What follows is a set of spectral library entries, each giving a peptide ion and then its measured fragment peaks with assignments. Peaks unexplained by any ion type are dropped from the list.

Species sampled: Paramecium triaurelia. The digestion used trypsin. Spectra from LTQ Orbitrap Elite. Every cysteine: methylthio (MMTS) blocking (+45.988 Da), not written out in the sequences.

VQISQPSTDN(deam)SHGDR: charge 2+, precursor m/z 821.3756
101.071 0.023 immonium Q
175.119 0.046 y1
216.098 0.035 SQ internal
228.133 0.754 b2
242.150 0.029 QI internal
311.171 0.061 QIS-H2O internal
329.182 0.049 QIS internal
341.218 0.236 b3
347.167 0.038 y3
410.238 0.065 b4-H2O
428.251 0.087 b4
538.299 0.062 b5-H2O
556.309 0.067 b5
571.259 0.170 y5
686.286 0.130 y6
902.366 0.038 y8
989.389 0.049 y9
1068.438 0.055 y10-H2O
1086.445 1.000 y10
1214.498 0.094 y11
1301.535 0.282 y12
1414.620 0.160 y13
Certainty: firm, 99%

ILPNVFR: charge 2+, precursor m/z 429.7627
175.117 0.027 y1
199.180 0.302 a2
212.103 0.047 PN internal
227.175 0.095 b2
308.165 0.080 y5-NH3^2
311.171 0.030 PNV internal
316.678 0.584 y5^2
322.186 0.032 y2
373.219 0.026 y6^2
421.251 0.071 y3
518.272 0.022 y4-NH3
535.298 0.178 y4
615.324 0.035 y5-NH3
632.350 1.000 y5
745.435 0.033 y6
Certainty: firm, 99%

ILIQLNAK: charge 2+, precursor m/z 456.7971
129.101 0.016 y1-H2O
199.179 0.592 a2
218.149 0.030 y2
227.174 0.341 b2
242.149 0.099 IQ internal
299.171 0.018 LNA internal
315.165 0.027 y3-NH3
332.192 0.125 y3
335.199 0.014 y6-NH3^2
343.713 0.066 y6^2
355.230 0.067 LIQ internal
400.254 0.019 y7^2
445.276 0.230 y4
469.272 0.024 IQLN internal
556.308 0.128 y5-NH3
573.335 0.351 y5
669.395 0.033 y6-NH3
686.418 1.000 y6
782.479 0.022 y7-NH3
799.503 0.394 y7
Certainty: firm, 99%

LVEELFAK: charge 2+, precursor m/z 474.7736
120.080 0.040 immonium F
147.112 0.038 y1
185.164 0.625 a2
201.122 0.016 y2-NH3
213.159 0.192 b2
218.149 0.090 y2
229.117 0.021 VE internal
259.093 0.049 EE internal
261.159 0.025 LF internal
354.165 0.039 EEL-H2O internal
365.217 0.149 y3
372.175 0.096 EEL internal
478.302 0.097 y4
519.245 0.042 EELF internal
607.345 0.131 y5
718.377 0.119 y6-H2O
736.387 1.000 y6
835.455 0.329 y7
Certainty: firm, 98%